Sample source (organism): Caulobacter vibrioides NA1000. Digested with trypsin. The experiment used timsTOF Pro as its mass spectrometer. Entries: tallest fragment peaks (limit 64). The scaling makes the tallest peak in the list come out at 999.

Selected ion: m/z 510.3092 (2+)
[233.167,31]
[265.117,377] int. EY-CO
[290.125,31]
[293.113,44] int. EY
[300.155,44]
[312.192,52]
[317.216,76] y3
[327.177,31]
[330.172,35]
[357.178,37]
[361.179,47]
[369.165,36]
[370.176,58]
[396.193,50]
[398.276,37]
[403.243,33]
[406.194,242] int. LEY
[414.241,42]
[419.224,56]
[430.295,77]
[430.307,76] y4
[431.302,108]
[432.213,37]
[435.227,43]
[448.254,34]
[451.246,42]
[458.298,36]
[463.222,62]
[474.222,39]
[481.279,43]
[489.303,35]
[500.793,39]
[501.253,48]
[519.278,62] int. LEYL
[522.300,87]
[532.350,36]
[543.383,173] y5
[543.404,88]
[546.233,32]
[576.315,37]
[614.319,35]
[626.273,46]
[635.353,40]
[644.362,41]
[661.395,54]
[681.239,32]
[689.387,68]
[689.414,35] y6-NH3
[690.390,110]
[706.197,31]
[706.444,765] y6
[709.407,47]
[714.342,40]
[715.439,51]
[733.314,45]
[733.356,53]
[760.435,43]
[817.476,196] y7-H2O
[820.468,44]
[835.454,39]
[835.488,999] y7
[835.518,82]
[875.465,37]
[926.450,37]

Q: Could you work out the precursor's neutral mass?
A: 1018.604 Da, obtained as 2 × (m/z − 1.00728).

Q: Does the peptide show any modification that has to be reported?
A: None.

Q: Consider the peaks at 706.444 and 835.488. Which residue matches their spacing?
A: The spacing of 129.044 matches glutamate (E), whose residue mass is 129.043.

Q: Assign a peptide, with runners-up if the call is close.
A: ALEYLLGLK
Est. probability: 99%
Not ruled out: none found

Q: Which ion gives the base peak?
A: The ion observed at m/z 835.488 is y7. It represents the last 7 residues (EYLLGLK), charge 1+.

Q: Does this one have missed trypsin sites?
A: No missed sites.

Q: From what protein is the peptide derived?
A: Tryptophan 2,3-dioxygenase (kynA, Q9A4E8), residues 114 to 122.